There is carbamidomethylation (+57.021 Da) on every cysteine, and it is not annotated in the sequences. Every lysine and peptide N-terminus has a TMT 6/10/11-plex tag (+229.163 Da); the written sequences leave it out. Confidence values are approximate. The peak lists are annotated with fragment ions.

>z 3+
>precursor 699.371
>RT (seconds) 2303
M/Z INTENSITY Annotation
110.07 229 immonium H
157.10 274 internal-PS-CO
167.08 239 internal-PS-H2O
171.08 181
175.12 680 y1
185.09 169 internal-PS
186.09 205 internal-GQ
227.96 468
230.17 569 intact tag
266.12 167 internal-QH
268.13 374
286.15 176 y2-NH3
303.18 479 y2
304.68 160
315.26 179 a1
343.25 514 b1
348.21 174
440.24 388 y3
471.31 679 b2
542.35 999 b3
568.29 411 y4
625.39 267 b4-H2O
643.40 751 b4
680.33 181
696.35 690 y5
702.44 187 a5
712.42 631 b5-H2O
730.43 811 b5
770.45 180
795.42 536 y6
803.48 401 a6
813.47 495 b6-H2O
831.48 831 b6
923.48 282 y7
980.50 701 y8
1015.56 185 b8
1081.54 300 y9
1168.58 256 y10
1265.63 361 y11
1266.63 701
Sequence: LQATSTPSTGQVQQHQR [very high, 99%]
Mods: only the fixed ones | Formula: C84[13C]4H147N28[15N]O30 | Calculated monoisotopic mass: 2095.0973 Da | Explained intensity: 85% | Bond coverage: 16 of 16 | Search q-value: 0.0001 | Organism: Drosophila melanogaster | Precursor neutral mass: 2095.091 Da | Order not shown by the fragments: none

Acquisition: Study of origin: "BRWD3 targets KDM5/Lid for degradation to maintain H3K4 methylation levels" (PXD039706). The biological source of the sample is Drosophila melanogaster. 18-24 h embryos lysed in NP40 buffer; anti-HA magnetic bead IP; methanol/chloroform precipitation, trypsin digestion, TMT10plex labelling, pooled; MudPIT (C18/SCX) nanoLC-MS/MS with data-dependent HCD on Orbitrap. Sample conditions: material: embryos; time: 18-24 h after egg laying; extract: anti-HA immunoprecipitation; mixed conditions: BRWD3-HA IP and Oregon-R control IP, 3 replicates each. enzyme=trypsin. Instrument: Orbitrap Fusion, HCD.